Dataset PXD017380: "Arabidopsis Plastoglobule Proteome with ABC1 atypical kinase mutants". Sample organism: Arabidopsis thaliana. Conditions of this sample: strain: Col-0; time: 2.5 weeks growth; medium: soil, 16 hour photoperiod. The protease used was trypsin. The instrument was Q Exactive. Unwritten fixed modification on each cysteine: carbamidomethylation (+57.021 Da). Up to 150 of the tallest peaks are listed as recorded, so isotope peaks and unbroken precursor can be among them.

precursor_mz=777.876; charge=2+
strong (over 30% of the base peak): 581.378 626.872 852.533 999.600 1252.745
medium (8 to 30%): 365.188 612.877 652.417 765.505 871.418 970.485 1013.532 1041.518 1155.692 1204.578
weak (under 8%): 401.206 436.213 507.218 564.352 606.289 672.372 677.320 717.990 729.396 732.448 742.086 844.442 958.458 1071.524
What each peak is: b9 = 1041.518, b3 = 365.188, b7 = 871.418, b8 = 970.485, b10 = 1204.578, a9 = 1013.532, b7 2+ = 436.213
Peptide matches: {"NHIPFFDVAYQGF": "70%"}